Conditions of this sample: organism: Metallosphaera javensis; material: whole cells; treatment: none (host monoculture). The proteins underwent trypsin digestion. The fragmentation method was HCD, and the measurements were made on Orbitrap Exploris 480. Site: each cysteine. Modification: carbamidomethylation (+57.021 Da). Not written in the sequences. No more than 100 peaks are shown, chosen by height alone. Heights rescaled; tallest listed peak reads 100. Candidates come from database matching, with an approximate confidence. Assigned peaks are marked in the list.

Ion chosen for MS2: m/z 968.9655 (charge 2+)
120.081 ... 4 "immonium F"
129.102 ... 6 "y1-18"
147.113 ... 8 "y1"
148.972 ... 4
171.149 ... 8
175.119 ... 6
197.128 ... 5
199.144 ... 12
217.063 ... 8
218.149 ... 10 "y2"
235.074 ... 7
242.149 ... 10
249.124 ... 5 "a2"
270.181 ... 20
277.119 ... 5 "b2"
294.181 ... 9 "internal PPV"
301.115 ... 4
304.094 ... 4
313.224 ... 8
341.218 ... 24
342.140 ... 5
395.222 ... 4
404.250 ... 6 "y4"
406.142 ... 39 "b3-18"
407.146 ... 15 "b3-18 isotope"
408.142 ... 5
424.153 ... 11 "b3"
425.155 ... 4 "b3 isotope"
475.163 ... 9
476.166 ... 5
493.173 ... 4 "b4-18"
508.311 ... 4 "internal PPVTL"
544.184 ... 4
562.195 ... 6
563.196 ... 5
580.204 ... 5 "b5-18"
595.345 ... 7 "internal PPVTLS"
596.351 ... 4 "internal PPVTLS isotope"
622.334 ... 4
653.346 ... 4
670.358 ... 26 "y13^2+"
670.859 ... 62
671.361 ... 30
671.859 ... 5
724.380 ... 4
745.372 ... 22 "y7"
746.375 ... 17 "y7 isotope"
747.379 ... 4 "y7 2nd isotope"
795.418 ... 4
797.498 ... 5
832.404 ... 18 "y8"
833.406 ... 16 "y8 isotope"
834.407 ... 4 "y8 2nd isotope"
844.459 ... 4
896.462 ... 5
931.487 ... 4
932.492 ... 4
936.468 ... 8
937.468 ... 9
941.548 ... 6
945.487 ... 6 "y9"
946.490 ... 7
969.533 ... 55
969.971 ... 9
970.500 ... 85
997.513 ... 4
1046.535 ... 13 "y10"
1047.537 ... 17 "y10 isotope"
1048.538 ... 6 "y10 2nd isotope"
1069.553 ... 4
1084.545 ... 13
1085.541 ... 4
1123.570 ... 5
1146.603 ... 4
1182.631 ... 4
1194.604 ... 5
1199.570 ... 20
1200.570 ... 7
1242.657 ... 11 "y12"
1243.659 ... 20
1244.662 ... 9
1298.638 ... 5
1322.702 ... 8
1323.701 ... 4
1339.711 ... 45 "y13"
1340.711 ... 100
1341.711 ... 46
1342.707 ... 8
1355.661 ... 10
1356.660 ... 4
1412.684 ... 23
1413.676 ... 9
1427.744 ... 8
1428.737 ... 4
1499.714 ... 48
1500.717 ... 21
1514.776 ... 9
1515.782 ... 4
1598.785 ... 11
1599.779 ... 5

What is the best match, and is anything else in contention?
EFM[Oxidation]SSPPVTLSPEDSVAK, 99%

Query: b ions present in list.
b2 and b3.

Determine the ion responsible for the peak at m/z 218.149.
mz=218.149; ion=y2; description=the last 2 residues (AK), charge 1+

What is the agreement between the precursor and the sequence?
The calculated value is m/z 968.9641, and the resulting error is +1.5 ppm.

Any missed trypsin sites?
No missed cleavages.